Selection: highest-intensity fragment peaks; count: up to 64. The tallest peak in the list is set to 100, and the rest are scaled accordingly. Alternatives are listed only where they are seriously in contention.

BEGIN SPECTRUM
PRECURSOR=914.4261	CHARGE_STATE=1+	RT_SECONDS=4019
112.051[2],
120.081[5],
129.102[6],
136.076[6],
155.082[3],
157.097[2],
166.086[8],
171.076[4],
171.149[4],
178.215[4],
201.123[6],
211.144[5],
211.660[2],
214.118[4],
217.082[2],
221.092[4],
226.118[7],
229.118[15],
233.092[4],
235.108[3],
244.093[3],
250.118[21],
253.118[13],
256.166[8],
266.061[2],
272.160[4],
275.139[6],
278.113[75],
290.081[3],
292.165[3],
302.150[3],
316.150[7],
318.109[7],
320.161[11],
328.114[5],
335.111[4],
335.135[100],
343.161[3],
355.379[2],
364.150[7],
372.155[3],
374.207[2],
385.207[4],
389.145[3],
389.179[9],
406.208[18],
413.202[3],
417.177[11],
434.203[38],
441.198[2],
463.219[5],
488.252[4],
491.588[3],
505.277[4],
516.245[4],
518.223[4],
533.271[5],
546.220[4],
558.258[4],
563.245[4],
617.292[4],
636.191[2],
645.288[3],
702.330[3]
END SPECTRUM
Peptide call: NYGVVESF (99%)
PTMs: none | Chemical formula: C42H59N9O14 | Calculated mass: 913.4181 Da | Mass error: +0.7 ppm
Labelled peaks:
- imm F, 120.081
- int(GV-CO), 129.102
- imm Y, 136.076
- int(GV), 157.097
- y1+, 166.086
- int(VE-CO), 201.123
- int(ES), 217.082
- int(YG), 221.092
- int(VE), 229.118
- y2-H2O+, 235.108
- a2+, 250.118
- y2+, 253.118
- int(GVV), 256.166
- b2+, 278.113
- int(VES), 316.150
- int(YGV), 320.161
- b3+, 335.135
- y3-H2O+, 364.150
- int(GVVE), 385.207
- a4+, 406.208
- b4-NH3+, 417.177
- b4+, 434.203
- y4-H2O+, 463.219
- a5+, 505.277
- b5-NH3+, 516.245
- b5+, 533.271
- b6-NH3+, 645.288

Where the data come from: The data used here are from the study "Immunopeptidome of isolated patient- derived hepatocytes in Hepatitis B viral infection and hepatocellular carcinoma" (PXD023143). The analysed material came from Homo sapiens. The sample: extract: HLA-I bound peptides (immunoprecipitation). The experiment did not involve protease digestion of the sample. How were the spectra acquired? On Orbitrap Fusion Lumos, using HCD.